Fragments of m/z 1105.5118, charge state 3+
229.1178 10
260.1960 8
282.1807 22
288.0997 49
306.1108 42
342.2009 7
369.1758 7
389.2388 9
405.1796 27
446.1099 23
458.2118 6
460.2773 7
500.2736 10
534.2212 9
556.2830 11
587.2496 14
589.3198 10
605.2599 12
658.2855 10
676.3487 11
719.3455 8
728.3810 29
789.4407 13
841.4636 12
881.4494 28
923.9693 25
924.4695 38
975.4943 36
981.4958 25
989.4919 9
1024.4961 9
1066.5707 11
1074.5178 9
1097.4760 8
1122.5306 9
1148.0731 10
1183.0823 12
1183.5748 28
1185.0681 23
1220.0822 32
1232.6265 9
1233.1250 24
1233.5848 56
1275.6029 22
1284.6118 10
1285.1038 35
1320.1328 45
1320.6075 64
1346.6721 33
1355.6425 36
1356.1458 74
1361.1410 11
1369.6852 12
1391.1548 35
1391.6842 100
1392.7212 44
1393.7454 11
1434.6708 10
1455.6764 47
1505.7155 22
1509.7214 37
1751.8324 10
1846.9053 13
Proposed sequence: SSMVEAAAEANEELMNKYLEEGELSEAEIK (99%)
Chemical formula: C139H224N34O55S2 | Theoretical neutral mass: 3313.5218 Da | Error: -2.5 ppm | Backbone bonds with an ion: 17 of 29 | Protein: Elongation factor G 1 (fusA, Q9HWD2) | Residues: 220-249 | Protein's organism: Pseudomonas aeruginosa | Measured neutral mass: 3313.514 Da
Fragment annotation: [(260.20, "y2 +IK"), (389.24, "y3 +E"), (460.28, "y4 +A"), (589.32, "y5 +E"), (676.35, "y6 +S"), (789.44, "y7 +L"), (975.49, "y9 +GE"), (1233.58, "y11 +EE"), (1346.67, "y12 +L"), (1509.72, "y13 +Y"), (1220.08, "y21²⁺"), (1284.61, "y22²⁺ +E"), (1320.13, "y23²⁺ +A"), (1355.64, "y24²⁺ +A"), (1391.15, "y25²⁺ +A"), (1455.68, "y26²⁺ +E"), (306.11, "b3 +SSM"), (405.18, "b4 +V"), (534.22, "b5 +E"), (605.26, "b6 +A"), (989.49, "y17-H2O²⁺"), (1275.60, "y22-H2O²⁺"), (288.10, "b3-H2O"), (587.25, "b6-H2O"), (658.29, "b7-H2O"), (1097.48, "b20-NH3²⁺"), (229.12, "internal VE"), (1356.15, "y24²⁺ iso1")]

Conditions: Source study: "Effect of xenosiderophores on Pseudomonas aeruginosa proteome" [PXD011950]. Organism: Pseudomonas aeruginosa PAO1. Sample conditions: strain: PAO1; material: cell lysate; medium: iron-starvation medium. Cleaved with trypsin. Acquisition was done on Q Exactive.